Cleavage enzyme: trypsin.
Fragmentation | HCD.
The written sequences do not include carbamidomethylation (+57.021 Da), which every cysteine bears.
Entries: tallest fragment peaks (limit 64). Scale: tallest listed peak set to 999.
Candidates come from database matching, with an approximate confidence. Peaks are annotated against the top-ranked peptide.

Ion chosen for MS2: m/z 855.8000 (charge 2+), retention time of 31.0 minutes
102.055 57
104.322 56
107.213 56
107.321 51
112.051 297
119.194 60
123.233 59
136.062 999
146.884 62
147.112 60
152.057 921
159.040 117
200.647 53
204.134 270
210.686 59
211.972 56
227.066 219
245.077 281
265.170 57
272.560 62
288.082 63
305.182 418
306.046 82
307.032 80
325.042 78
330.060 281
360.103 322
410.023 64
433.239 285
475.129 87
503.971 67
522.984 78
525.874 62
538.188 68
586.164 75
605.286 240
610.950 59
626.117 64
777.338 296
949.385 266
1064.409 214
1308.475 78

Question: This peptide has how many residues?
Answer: 17 residues in total.

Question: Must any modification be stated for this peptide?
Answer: Modified: yes (carbamylation on the N-terminus).

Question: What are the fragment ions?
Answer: 147.112 y1; 204.134 y2; 305.182 y3; 433.239 y5; 605.286 y7; 777.338 y9; 949.385 y11; 1064.409 y12; 1308.475 y14; 159.040 b1; 288.082 b2; 360.103 internal-EDD; 475.129 internal-DDED; 102.055 imm E

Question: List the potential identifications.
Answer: [+43.0058]-DEDDEDGDGDGDGATGK [99%]

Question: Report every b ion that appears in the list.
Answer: b1 and b2.

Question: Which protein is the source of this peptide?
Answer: Methionine aminopeptidase 2 (METAP2, P50579), residues 82 to 98.

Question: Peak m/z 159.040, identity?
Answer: At m/z 159.040: b1, corresponding to the first residue (D), charge 1+.